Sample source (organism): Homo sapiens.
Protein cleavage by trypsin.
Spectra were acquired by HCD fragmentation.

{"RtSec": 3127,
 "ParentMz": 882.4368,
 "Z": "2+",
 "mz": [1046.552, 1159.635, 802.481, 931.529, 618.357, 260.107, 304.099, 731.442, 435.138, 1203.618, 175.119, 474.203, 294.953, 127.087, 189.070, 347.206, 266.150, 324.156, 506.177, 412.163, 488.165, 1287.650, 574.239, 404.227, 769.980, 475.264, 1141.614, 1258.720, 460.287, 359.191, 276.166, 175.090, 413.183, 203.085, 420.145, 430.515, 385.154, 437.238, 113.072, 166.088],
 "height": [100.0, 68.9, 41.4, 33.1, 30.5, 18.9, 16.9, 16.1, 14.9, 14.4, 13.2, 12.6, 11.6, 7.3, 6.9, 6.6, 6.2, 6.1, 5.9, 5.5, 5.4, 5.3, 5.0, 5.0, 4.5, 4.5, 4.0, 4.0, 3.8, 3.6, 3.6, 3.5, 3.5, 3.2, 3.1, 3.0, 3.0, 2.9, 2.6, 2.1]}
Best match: AMGMDVLN(deam)EAIGTLTAR [firm, 99%]
Calculated monoisotopic mass: 1762.8594 Da; Intensity explained: 77%; Protein's organism: Homo sapiens; Observed mass: 1762.859 Da
Peaks accounted for: 175.090 [a2], 175.119 [y1], 189.070 [internal MG], 203.085 [b2], 260.107 [b3], 304.099 [internal GMD], 347.206 [y3], 435.138 [internal MGMD], 460.287 [y4], 488.165 [b5-H2O], 506.177 [b5], 618.357 [y6], 731.442 [y7], 802.481 [y8], 931.529 [y9], 1046.552 [y10], 1141.614 [y11-H2O], 1159.635 [y11], 1258.720 [y12]